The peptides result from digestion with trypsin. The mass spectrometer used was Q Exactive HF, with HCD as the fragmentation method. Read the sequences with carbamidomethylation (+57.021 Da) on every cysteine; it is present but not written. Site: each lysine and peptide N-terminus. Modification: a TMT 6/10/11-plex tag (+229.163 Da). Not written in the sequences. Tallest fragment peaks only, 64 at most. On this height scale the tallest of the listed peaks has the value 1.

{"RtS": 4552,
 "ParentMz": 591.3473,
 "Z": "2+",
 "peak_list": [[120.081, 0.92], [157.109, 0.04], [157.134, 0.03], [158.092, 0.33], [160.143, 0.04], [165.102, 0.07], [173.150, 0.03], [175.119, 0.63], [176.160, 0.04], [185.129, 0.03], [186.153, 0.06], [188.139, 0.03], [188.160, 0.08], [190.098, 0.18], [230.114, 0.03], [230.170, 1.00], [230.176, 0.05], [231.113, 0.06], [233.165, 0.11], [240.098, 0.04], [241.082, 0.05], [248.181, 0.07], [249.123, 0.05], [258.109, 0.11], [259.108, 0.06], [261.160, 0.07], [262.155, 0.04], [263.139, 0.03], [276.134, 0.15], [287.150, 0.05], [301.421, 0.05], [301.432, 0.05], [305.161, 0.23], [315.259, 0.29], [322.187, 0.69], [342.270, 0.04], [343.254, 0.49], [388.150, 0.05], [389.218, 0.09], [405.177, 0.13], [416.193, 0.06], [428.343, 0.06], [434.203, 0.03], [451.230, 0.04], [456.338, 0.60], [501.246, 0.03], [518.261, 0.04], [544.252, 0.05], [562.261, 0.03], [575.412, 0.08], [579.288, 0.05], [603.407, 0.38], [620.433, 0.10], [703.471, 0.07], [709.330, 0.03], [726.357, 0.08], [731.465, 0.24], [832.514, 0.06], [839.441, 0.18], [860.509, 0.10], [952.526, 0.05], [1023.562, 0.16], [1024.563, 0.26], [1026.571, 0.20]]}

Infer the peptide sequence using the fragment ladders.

Precursor m/z = 591.3473, charge = 2+, neutral mass = 1180.680 Da.

The y series is read from the C-terminus and starts from water plus a proton (19.018):
y1 175.119: +156.101 = R
y2 322.187: +147.068 = F
y3 451.230: +129.043 = E
y4 579.288: +128.058 = Q
y5 726.357: +147.069 = F
y6 839.441: +113.084 = L/I
Spacing between the final y ion and MH+: 342.25 = L/I with the terminal +229.16

For the b series, read from the N-terminus and start from a proton (1.007):
b1 343.254: +342.247 = L/I with the terminal +229.16
b2 456.338: +113.084 = L/I
b3 603.407: +147.069 = F
b4 731.465: +128.058 = Q
b5 860.509: +129.044 = E
From: last b ion; to: whole peptide (MH+ - H2O); difference: 303.17 = a gap consistent with F + R

The assignment is ILFQEFR, and calculation gives its mass as 1180.681 Da. Telling L from I takes more than these masses.

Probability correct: 99%
Ion assignments: 120.081 (Imm-F), 157.109 (y1-H2O), 158.092 (y1-NH3), 175.119 (y1), 230.114 (QE-CO internal), 230.170 (cleaved tag), 233.165 (LF-CO internal), 240.098 (QE-H2O internal), 258.109 (QE internal), 261.160 (LF internal), 276.134 (FQ internal), 305.161 (y2-NH3), 315.259 (a1), 322.187 (y2), 343.254 (b1), 389.218 (LFQ internal), 405.177 (FQE internal), 428.343 (a2), 434.203 (y3-NH3), 451.230 (y3), 456.338 (b2), 518.261 (LFQE internal), 562.261 (y4-NH3), 575.412 (a3), 579.288 (y4), 603.407 (b3), 703.471 (a4), 709.330 (y5-NH3), 726.357 (y5), 731.465 (b4), 832.514 (a5), 839.441 (y6), 860.509 (b5)